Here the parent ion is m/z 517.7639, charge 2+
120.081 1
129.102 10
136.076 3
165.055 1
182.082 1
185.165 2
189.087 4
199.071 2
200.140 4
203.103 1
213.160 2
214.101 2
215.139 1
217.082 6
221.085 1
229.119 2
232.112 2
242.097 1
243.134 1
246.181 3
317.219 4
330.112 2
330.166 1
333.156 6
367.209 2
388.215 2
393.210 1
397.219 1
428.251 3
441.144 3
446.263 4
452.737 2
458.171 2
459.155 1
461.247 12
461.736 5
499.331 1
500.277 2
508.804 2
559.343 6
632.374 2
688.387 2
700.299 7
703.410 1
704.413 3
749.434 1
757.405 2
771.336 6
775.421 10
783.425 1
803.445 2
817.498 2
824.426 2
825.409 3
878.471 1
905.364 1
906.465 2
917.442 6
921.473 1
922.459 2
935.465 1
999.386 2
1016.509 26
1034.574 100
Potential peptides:
#1 QMSEIEAKV - 0.99
Chemical formula: C43H75N11O16S
Calculated monoisotopic mass: 1033.5114 Da
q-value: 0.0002
Protein match: Talin-1 (TLN1, Q9Y490)
Protein positions: 288-296
Protein's organism: Homo sapiens
Residues the ladder does not order: none
Annotated peaks: 232.112 [a2], 242.097 [b2-H2O], 246.181 [y2], 317.219 [y3], 330.112 [b3-NH3], 330.166 [internal-SEI], 388.215 [y7²⁺], 428.251 [y4-H2O], 446.263 [y4], 458.171 [b4-H2O], 459.155 [b4-NH3], 559.343 [y5], 688.387 [y6], 700.299 [b6-H2O], 757.405 [y7-H2O], 771.336 [b7-H2O], 775.421 [y7], 906.465 [y8], 917.442 [b8]

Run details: The biological material was derived from Homo sapiens. Conditions of this sample: material: primary tumor tissue (large intestine); clinical group: mucinous adenocarcinoma; extract: HLA class I peptides (W6/32 immunoprecipitation). No digest: the peptides were measured without adding a protease. Run on Orbitrap Ascend.